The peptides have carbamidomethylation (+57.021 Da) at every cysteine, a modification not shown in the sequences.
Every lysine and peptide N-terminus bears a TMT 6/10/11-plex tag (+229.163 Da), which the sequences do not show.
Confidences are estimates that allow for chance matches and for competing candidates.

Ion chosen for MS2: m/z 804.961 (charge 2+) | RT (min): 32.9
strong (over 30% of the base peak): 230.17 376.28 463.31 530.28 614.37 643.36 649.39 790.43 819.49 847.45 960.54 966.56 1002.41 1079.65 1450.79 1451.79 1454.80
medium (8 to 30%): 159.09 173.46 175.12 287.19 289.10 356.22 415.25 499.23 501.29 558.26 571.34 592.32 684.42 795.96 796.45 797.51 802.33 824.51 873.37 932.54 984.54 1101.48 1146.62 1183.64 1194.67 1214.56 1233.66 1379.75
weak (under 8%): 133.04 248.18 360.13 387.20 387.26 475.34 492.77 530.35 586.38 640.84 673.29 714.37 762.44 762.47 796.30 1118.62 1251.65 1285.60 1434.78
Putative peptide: GQDLFGIWSK
Probability correct: 0.99
Monoisotopic mass: 1607.9077 Da; Backbone bonds with an ion: 9 of 9; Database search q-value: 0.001; From protein: Prostatic acid phosphatase (ACP3, P15309); Residues: 199-208; Protein's organism: Homo sapiens; Observed mass: 1607.907 Da; Cleavage: one end was not made by the enzyme; Stretches of unproven order: none
Assigned peaks:
imm. W	159.09
intact tag	230.17
b1	287.19
y1	376.28
a2	387.26
b2	415.25
y2	463.31
b3	530.28
b4	643.36
y3	649.39
a5	762.44
y4	762.47
b5	790.43
precursor-H2O++	795.96
precursor-NH3++	796.45
y5	819.49
b6	847.45
a7	932.54
b7	960.54
y6	966.56
y7	1079.65
a8	1118.62
b8	1146.62
y8	1194.67
b9	1233.66

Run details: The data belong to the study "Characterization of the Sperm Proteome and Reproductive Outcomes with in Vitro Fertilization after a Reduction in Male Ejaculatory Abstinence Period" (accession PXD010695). In terms of species, the sample is from Homo sapiens. Experimental condition: material: sperm from semen; clinical group: normal. Enzymatic digestion was performed using trypsin. Fragmentation by HCD; spectra measured on Orbitrap Fusion.